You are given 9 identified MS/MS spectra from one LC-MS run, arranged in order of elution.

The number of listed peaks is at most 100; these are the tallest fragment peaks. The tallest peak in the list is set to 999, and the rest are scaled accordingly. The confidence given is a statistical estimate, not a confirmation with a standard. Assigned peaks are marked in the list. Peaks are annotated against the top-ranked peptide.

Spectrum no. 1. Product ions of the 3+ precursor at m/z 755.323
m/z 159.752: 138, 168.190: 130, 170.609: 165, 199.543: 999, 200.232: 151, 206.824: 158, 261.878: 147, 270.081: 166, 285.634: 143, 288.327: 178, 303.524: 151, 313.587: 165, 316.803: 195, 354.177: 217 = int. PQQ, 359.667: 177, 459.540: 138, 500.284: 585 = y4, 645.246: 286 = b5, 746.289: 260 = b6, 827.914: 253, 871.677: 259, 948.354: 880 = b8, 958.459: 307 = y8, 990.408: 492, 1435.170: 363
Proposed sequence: REDEDTSDQTETDQNPQQK, strong
Modifications: none; Protein's organism: Schistosoma mansoni

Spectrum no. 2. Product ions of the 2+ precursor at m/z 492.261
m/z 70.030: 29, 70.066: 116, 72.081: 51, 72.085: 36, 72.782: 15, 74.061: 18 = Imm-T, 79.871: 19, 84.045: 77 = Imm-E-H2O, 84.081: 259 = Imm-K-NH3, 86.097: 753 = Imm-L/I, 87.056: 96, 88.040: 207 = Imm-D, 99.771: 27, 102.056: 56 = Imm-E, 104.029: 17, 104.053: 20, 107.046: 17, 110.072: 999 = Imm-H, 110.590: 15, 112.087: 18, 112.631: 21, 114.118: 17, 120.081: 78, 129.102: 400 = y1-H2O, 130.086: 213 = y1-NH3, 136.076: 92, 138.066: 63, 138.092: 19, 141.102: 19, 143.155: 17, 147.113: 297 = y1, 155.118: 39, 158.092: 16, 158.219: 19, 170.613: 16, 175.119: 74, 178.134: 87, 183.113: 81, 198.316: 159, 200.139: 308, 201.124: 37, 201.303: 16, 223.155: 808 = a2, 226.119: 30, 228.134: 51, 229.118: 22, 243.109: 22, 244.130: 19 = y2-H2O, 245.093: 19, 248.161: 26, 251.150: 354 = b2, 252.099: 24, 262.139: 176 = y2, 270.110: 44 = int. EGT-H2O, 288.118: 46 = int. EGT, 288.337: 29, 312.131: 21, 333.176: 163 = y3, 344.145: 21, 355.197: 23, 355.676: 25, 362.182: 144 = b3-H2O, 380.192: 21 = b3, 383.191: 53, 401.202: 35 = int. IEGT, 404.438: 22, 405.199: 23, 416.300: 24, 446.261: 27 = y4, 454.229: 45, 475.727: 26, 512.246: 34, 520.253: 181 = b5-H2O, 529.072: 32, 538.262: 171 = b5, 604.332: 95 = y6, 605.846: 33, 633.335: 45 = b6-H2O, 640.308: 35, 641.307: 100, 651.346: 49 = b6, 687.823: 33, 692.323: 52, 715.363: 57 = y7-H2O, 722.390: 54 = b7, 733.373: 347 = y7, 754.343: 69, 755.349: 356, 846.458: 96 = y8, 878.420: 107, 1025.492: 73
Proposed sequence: HIEGTIADK, very strong
Modifications: none

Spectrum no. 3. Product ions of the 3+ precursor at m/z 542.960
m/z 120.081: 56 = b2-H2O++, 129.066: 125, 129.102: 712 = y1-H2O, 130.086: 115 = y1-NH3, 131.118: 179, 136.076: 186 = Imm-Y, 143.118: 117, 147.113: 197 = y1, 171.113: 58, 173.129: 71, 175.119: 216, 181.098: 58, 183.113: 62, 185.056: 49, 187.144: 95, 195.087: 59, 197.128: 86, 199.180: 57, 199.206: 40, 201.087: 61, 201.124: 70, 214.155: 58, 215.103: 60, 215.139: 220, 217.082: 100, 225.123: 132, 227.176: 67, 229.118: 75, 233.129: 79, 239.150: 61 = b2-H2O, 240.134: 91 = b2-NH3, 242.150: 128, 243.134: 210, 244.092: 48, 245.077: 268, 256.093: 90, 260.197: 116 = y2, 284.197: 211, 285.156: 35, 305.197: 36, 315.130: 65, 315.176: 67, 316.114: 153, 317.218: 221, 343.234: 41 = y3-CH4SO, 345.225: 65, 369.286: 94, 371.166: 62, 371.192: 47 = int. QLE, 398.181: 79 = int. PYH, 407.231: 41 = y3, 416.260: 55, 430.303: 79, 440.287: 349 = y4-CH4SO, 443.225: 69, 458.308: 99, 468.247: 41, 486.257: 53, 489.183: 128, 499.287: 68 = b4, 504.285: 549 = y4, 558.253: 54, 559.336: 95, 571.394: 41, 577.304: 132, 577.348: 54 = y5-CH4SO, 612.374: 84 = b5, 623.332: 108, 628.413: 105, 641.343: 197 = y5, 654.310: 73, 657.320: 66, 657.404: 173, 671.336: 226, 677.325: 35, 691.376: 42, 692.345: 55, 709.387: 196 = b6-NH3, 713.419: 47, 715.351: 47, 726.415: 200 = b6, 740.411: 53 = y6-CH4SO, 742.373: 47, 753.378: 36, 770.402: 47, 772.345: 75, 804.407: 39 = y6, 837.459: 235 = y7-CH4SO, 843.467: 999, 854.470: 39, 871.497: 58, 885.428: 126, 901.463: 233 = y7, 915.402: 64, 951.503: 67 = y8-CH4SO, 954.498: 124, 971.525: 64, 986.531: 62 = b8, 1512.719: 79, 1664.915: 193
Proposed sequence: KQLELNPYHPM(+15.99)IK, very strong
Modifications: oxidation on M11

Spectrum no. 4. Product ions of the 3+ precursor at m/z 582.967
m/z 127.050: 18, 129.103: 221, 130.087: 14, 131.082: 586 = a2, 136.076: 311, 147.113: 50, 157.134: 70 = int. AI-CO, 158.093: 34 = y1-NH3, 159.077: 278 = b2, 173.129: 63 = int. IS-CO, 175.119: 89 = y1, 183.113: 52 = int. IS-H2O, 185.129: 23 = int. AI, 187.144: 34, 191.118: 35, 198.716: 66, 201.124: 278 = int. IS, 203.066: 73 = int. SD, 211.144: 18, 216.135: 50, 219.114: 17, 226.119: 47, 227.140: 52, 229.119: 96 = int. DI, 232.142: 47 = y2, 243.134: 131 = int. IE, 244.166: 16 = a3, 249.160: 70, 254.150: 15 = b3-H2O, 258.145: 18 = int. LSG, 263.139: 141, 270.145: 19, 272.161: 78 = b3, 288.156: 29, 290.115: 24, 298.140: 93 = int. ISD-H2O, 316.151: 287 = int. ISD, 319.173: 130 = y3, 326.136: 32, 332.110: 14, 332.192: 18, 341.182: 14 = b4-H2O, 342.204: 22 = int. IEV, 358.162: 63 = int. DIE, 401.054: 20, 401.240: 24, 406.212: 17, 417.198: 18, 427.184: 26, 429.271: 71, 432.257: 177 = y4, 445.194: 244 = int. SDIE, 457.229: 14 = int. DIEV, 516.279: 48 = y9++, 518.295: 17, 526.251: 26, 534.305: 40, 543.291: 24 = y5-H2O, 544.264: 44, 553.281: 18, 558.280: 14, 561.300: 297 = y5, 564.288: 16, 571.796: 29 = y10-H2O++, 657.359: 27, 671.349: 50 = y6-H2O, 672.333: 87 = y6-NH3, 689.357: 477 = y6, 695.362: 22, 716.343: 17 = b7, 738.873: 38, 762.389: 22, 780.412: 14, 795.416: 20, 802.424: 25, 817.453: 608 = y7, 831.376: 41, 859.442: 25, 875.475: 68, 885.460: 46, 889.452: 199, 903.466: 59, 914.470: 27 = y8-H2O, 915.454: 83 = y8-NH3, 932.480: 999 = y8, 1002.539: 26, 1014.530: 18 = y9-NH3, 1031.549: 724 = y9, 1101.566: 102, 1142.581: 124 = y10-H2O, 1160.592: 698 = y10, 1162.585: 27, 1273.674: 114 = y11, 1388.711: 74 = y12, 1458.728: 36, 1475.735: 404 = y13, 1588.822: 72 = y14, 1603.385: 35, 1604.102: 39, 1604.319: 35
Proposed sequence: SAISDIEVDKQELSGR, very strong
Modifications: none; Protein's organism: Schistosoma mansoni

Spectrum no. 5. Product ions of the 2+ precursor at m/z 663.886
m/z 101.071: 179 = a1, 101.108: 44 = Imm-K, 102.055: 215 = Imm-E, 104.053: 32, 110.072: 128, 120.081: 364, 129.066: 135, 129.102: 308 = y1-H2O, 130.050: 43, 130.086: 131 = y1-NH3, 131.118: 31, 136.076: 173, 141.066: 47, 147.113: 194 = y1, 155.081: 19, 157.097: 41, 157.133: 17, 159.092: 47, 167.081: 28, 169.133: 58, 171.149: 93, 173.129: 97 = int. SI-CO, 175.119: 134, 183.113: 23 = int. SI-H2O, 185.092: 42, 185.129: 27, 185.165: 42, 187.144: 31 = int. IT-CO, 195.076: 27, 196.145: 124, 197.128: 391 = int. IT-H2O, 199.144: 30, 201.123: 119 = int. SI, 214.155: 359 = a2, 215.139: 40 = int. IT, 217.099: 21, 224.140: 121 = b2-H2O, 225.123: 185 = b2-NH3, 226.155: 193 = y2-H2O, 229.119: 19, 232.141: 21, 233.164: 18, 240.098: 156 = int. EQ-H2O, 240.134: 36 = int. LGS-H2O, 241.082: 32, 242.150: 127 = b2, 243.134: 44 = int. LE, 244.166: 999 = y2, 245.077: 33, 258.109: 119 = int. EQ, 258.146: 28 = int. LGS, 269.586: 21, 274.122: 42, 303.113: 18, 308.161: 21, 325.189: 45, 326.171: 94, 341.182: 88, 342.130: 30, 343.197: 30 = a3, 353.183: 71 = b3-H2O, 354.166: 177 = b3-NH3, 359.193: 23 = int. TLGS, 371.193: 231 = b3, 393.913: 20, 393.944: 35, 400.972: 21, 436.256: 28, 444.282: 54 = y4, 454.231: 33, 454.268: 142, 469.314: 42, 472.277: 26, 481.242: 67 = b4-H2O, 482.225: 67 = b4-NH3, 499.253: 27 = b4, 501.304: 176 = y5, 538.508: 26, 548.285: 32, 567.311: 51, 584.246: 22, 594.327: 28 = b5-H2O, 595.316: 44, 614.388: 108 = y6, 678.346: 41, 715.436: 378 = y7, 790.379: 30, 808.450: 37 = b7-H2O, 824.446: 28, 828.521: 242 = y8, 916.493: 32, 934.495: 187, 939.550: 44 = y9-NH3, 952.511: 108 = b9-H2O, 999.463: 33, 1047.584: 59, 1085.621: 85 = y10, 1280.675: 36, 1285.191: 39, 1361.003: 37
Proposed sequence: QLEQITLGSIPK, very strong
Modifications: none; Protein's organism: Schistosoma mansoni

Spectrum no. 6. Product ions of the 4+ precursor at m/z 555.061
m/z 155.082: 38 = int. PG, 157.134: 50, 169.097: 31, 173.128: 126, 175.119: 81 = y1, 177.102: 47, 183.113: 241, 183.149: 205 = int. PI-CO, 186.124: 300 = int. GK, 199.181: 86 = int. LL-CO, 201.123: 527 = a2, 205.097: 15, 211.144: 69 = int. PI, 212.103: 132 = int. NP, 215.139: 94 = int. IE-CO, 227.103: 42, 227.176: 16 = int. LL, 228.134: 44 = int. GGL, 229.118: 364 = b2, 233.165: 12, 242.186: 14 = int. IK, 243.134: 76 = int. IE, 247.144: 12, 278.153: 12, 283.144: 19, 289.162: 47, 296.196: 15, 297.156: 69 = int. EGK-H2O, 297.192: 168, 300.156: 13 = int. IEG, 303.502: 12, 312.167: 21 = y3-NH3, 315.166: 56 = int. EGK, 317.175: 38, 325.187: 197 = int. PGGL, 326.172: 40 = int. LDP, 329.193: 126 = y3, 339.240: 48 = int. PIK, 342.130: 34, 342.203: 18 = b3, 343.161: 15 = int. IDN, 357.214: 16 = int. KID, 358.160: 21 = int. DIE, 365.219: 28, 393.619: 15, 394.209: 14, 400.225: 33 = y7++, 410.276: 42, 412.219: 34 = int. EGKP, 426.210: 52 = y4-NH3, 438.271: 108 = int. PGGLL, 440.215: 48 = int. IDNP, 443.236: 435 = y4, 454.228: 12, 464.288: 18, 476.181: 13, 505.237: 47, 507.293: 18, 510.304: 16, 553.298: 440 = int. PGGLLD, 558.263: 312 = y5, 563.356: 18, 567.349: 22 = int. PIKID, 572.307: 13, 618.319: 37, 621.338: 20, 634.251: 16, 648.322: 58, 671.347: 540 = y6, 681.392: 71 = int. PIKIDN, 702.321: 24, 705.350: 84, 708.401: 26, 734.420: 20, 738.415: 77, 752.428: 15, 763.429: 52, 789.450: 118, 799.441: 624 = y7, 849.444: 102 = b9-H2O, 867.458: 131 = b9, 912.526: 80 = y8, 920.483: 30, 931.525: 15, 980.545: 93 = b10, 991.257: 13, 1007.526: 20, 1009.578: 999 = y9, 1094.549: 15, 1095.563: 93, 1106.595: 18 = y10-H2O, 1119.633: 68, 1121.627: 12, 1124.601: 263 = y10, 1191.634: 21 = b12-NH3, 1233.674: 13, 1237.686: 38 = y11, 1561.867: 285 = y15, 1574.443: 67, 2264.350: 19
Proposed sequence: LDIEGKPGGLLDPIKIDNPGR, very strong
Modifications: none; Protein's organism: Schistosoma mansoni

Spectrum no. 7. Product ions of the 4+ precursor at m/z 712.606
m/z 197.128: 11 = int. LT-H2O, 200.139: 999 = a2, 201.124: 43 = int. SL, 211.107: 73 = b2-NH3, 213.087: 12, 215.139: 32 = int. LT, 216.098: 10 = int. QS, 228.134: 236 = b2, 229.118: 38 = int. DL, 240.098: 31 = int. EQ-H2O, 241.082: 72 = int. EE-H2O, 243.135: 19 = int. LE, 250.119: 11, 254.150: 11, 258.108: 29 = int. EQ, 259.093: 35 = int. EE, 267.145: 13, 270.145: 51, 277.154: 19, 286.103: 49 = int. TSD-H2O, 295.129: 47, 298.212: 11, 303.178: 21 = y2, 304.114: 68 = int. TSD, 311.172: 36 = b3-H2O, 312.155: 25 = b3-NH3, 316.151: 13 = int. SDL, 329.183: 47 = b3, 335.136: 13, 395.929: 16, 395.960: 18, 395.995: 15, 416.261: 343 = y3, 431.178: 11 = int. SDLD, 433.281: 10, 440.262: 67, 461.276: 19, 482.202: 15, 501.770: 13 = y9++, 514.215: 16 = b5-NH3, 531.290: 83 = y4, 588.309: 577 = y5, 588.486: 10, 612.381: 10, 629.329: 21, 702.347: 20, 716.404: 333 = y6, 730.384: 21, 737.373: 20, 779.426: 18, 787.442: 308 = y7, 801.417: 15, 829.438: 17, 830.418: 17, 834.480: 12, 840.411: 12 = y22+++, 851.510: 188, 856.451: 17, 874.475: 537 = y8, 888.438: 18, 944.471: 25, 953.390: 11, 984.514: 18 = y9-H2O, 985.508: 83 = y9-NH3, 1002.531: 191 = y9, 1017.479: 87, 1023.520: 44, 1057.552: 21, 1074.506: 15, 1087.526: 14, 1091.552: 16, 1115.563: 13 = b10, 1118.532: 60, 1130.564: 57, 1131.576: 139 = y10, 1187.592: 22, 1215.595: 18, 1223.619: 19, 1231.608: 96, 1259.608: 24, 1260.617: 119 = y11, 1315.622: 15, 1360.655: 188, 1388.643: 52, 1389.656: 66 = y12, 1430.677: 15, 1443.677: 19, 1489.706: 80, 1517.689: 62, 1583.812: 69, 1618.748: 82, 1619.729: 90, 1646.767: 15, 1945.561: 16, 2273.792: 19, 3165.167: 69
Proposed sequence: NLTSDLDSLRETLEEEQSAKGDLQR, very strong
Modifications: none

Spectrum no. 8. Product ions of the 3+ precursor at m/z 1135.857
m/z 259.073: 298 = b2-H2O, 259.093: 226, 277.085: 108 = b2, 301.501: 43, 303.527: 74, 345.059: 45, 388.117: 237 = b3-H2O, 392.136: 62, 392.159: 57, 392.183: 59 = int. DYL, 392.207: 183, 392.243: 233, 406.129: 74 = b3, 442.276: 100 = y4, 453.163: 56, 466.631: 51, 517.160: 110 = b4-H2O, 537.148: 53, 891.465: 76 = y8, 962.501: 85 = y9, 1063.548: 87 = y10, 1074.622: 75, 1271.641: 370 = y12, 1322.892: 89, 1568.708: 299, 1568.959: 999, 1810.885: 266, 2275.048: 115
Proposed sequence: EM(+15.99)EEIESNYQEVVFDYLHATAYQGTPLGR, strong
Modifications: oxidation on M2; Protein's organism: Schistosoma mansoni

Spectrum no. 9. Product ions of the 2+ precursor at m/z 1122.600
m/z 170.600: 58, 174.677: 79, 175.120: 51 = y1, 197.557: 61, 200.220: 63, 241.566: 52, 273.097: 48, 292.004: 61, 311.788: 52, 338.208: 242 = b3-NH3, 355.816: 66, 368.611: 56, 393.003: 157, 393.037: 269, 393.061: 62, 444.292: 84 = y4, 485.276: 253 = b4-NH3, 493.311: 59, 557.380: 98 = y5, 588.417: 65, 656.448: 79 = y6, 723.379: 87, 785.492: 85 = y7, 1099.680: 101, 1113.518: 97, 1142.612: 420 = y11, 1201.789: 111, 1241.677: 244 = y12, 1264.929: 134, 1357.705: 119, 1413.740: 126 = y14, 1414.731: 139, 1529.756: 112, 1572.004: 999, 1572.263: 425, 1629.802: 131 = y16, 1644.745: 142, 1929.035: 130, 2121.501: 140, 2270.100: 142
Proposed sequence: QIIFLTDGDVGNADEVIGLVR, strong
Modifications: none; Protein's organism: Schistosoma mansoni

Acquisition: Taxonomy: Schistosoma mansoni. The sample: material: esophageal fragment; time: adult, 45 days after mouse infection. For digestion, trypsin was used.